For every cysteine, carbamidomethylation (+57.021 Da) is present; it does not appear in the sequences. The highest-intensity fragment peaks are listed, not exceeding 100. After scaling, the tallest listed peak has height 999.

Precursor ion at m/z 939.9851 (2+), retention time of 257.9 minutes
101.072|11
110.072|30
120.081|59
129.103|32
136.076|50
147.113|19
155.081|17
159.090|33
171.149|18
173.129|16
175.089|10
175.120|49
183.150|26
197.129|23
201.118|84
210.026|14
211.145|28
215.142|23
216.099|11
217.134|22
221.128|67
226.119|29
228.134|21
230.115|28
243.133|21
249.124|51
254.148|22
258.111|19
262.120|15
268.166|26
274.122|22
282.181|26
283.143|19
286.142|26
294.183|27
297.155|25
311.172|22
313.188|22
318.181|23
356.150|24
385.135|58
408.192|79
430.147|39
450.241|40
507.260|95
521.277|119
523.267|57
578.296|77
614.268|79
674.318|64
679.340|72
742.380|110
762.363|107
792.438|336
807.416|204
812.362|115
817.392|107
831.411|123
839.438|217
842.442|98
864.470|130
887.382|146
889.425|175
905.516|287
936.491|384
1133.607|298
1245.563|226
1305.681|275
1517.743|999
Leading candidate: TFLPDGDLDIGVISFNR
ID confidence: 90%
Modified residues: none | Calculated mass: 1877.9523 Da | Matched intensity: 40%
Identified fragments: 120.081 -> immonium F, 175.120 -> y1, 221.128 -> a2, 249.124 -> b2, 286.142 -> internal GDL, 385.135 -> internal PDGD, 523.267 -> y4, 792.438 -> y7, 807.416 -> y15-NH3^2, 905.516 -> y8, 1305.681 -> y12, 1517.743 -> y14

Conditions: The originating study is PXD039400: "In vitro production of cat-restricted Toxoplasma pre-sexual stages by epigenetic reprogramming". Organisms in this study: Homo sapiens and Toxoplasma gondii RH. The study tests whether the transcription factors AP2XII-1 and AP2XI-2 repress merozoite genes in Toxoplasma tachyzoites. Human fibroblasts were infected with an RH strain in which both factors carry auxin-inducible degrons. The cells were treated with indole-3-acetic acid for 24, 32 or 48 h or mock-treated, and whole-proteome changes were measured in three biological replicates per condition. Sample conditions: strain: RH AP2XII-1 mAID / AP2XI-2 mAID; material: infected human foreskin fibroblast cells; genotype: AP2XII-1 and AP2XI-2 conditional double knockdown (auxin-inducible degron); treatment: indole-3-acetic acid (AP2 depletion); time: 48 h; medium: DMEM with 10% fetal bovine serum. Protease used: trypsin. The measurements were made on Q Exactive HF.